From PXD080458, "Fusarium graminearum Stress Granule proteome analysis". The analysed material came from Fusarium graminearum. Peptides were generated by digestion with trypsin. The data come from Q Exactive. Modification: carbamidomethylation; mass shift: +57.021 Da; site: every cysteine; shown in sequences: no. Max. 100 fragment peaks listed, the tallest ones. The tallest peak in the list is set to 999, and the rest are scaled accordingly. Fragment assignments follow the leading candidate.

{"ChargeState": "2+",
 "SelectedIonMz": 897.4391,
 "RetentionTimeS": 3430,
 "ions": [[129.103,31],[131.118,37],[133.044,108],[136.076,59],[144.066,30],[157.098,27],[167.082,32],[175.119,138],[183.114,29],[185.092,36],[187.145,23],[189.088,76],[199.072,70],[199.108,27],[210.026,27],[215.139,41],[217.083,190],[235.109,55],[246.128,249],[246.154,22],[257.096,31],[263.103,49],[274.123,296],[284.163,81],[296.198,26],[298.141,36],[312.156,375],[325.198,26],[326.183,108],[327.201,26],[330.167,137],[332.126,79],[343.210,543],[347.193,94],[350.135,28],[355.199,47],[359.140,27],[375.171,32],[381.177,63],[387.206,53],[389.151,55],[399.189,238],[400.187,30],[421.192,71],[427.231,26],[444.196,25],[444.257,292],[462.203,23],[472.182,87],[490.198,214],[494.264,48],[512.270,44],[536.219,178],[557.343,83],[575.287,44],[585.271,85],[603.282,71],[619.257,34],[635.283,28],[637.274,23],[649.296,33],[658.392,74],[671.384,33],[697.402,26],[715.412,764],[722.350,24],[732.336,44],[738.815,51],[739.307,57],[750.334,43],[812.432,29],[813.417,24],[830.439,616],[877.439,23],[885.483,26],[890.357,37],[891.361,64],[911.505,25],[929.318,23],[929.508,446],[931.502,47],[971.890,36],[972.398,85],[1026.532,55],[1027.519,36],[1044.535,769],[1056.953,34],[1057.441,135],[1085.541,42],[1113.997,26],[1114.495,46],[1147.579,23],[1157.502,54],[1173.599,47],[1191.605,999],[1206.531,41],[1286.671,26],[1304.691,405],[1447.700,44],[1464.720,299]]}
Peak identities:
immonium C(cam): 133.044
y1+: 175.119
int. TI-CO: 187.145
a2+: 189.088
b2-H2O+: 199.072
int. TP: 199.108
int. TI: 215.139
b2+: 217.083
int. FD-CO: 235.109
int. IC-CO: 246.128
y2+: 246.154
int. FD: 263.103
int. IC: 274.123
b3-H2O+: 312.156
y3-H2O+: 325.198
y3-NH3+: 326.183
b3+: 330.167
y3+: 343.210
int. TIC: 375.171
int. ICL: 387.206
int. CLF: 421.192
y4-NH3+: 427.231
y4+: 444.257
a4+: 462.203
b4-H2O+: 472.182
b4+: 490.198
int. CLFD: 536.219
y5+: 557.343
a5+: 575.287
b5-H2O+: 585.271
b5+: 603.282
y6+: 658.392
y7-H2O+: 697.402
y7+: 715.412
b6-H2O+: 732.336
y8-H2O+: 812.432
y8-NH3+: 813.417
y8+: 830.439
y9-H2O+: 911.505
y9+: 929.508
y10-H2O+: 1026.532
y10+: 1044.535
y11-H2O+: 1173.599
y11+: 1191.605
y12-H2O+: 1286.671
y12+: 1304.691
y13-NH3+: 1447.700
y13+: 1464.720
Assignment: DTICLFDVDGTLTPAR
Estimated probability: 99%
Chemical formula: C77H124N20O27S | Intensity explained: 78% | Cleavages seen: 14 of 15 | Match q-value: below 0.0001 | Measured neutral mass: 1792.864 Da | Order not fixed by the main ion series: D1-T2